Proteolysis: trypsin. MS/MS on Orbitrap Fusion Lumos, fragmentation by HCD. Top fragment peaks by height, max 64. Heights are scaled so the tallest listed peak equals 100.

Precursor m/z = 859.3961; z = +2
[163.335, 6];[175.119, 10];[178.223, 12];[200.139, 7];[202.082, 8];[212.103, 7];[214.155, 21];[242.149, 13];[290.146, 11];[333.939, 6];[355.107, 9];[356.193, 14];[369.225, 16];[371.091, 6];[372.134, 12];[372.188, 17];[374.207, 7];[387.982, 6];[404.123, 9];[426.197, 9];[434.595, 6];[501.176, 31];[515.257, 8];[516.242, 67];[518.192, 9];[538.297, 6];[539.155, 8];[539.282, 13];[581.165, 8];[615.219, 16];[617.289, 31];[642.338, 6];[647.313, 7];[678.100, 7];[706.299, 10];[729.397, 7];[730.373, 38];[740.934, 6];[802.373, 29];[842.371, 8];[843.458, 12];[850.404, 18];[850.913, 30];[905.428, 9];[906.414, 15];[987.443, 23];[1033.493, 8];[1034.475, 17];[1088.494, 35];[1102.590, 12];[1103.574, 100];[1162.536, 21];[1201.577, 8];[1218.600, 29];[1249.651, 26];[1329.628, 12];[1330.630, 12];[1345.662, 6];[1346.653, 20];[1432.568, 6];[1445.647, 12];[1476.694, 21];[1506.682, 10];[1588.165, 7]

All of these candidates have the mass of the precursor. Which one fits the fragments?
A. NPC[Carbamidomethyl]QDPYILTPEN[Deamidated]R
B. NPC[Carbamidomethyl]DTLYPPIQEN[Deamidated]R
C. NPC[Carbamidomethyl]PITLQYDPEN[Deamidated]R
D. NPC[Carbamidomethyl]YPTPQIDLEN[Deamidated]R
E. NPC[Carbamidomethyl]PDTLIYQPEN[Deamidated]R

The answer is NPC[Carbamidomethyl]QDPYILTPEN[Deamidated]R, option A.

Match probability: 98%
Peak assignments: 175.12: y1, 212.10: b2, 290.15: y2, 355.11: b3-NH3, 372.13: b3, 374.21: int(PYI), 404.12: int(C[Carbamidomethyl]QD), 501.18: int(PC[Carbamidomethyl]QD), 516.24: y4, 615.22: b5, 617.29: y5, 730.37: y6, 802.37: y13(2+), 843.46: y7, 1103.57: y9, 1201.58: y10-NH3, 1218.60: y10, 1329.63: y11-NH3, 1330.63: y11-NH3 M+1, 1346.65: y11, 1506.68: y12